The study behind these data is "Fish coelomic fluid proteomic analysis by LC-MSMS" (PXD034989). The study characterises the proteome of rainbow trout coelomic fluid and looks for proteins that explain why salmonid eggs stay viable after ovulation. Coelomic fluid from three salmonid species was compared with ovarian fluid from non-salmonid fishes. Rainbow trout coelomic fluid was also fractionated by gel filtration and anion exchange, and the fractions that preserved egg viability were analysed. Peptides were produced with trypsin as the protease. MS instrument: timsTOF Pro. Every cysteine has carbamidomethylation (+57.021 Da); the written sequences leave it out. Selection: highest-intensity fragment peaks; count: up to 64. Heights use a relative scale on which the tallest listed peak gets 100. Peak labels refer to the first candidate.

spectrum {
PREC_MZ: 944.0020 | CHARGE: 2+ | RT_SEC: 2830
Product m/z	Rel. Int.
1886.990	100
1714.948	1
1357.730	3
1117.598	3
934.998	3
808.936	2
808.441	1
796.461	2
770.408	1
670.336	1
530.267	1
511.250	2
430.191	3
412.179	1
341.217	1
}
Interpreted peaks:
| m/z | ion |
|---|---|
| 1886.99 | prec |
| 1117.60 | y10 |
| 430.19 | b5 |
| 935.00 | prec-H2O++ |
| 796.46 | y7 |
| 511.25 | b6-H2O |
| 808.94 | y15++ 13C |
| 1714.95 | y16 |
| 412.18 | b5-H2O |
| 341.22 | y3 |
| 808.44 | y15++ |
| 770.41 | b8 |
Match: GDVSAVQLSAYTRPTPPK
Certainty: high, 90%
Runners-up: n/a
Modifications: none
Precursor error: -0.2 ppm
Explained intensity: 96%
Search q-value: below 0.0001
Source protein: LOW QUALITY PROTEIN: phosphatidylethanolamine-binding protein 4 (pebp4, A0A6P6PXE5)
Protein positions: 116-133
Order not fixed by the main ion series: G1-D2, S4-A5, V6-L8, S9-Y11, T12-T15, P16-K18